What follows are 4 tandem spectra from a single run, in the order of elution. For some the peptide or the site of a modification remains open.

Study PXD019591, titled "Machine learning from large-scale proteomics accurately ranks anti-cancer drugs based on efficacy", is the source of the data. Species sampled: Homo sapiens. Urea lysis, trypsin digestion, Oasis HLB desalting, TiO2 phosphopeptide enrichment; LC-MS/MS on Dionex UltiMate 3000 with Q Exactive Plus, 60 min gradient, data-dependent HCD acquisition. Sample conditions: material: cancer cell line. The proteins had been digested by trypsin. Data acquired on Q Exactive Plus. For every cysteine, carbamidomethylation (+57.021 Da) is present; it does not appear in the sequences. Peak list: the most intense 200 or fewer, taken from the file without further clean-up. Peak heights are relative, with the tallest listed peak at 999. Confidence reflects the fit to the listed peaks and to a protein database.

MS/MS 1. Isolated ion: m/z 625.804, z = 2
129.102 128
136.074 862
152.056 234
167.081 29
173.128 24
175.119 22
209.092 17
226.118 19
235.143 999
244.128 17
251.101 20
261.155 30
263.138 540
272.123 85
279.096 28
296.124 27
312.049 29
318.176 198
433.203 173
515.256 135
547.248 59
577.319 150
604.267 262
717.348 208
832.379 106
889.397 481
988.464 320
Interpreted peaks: no ion series assigned
Shortlist: unknown

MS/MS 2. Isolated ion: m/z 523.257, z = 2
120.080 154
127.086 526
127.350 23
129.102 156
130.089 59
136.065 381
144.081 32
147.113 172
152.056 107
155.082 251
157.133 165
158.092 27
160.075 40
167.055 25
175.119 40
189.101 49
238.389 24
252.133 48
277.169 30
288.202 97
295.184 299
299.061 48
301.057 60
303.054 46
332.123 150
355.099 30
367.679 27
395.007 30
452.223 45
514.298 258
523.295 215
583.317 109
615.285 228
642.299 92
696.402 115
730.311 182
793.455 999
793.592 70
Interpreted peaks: no ion series assigned
Shortlist: no confident match

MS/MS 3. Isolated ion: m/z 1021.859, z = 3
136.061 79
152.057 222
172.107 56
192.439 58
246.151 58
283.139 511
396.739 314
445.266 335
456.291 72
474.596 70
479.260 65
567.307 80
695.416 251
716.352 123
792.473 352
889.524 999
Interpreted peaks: 246.151 is y2 +AR; 456.291 is y4 +PL; 695.416 is y7 +PAA; 792.473 is y8 +P; 396.739 is y8^2; 889.524 is y9 +P; 445.266 is y9^2
Shortlist:
1) LSGINEIPRPFS[Phospho]PPVTSNTSPPPAAPLAR (outside chance, 25%)
2) LSGINEIPRPFSPPVTSNTS[Phospho]PPPAAPLAR (outside chance, 15%)
3) LS[Phospho]GINEIPRPFSPPVTSNTSPPPAAPLAR (outside chance, 5%)
4) LSGINEIPRPFSPPVTS[Phospho]NTSPPPAAPLAR (outside chance, 5%)
The fragments leave the site open.

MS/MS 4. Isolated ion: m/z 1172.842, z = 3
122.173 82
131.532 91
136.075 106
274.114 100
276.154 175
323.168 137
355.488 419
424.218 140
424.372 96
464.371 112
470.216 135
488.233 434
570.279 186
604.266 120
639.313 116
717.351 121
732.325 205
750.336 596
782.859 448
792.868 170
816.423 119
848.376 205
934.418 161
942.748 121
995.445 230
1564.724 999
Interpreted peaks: no ion series assigned
Shortlist: no confident match